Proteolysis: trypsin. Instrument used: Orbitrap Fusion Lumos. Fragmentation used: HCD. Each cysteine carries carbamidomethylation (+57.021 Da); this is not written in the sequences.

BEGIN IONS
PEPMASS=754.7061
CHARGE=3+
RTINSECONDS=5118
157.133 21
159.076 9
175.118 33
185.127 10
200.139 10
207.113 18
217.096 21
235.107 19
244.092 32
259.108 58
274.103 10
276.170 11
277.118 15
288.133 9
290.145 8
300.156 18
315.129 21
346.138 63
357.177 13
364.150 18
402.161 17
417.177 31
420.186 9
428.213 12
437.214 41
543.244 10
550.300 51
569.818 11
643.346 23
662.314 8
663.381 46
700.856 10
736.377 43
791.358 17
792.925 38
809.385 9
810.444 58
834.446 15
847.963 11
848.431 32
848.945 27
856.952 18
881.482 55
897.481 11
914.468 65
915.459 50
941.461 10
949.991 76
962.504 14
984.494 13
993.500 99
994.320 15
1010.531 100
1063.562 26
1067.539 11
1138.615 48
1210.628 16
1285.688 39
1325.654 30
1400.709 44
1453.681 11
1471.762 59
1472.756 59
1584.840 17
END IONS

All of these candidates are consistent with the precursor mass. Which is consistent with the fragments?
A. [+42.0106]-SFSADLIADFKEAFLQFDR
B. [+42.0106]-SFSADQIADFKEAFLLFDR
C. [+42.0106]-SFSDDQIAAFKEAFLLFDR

The peptide is [+42.0106]-SFSADQIADFKEAFLLFDR (B).

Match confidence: very strong
Identified fragments: 175.118 y1, 290.145 y2, 437.214 y3, 550.300 y4, 663.381 y5, 810.444 y6, 881.482 y7, 1010.531 y8, 1138.615 y9, 569.818 y9++, 1285.688 y10, 643.346 y10++, 1400.709 y11, 700.856 y11++, 1471.762 y12, 736.377 y12++, 1584.840 y13, 792.925 y13++, 856.952 y14++, 914.468 y15++, 949.991 y16++, 993.500 y17++, 277.118 b2, 364.150 b3, 791.358 b7, 420.186 y3-NH3, 847.963 y14-H2O++, 848.431 y14-NH3++, 941.461 y16-NH3++, 984.494 y17-H2O++, 259.108 b2-H2O, 346.138 b3-H2O, 417.177 b4-H2O, 157.133 internal IA-CO, 159.076 internal SA, 185.127 internal IA, 207.113 internal FS-CO, 217.096 internal FS-H2O, 235.107 internal FS, 244.092 internal DQ, 274.103 internal SAD, 276.170 internal FK, 300.156 internal IAD, 315.129 internal ADQ, 357.177 internal DQI, 402.161 internal SADQ, 428.213 internal ADQI, 1472.756 y12 M+1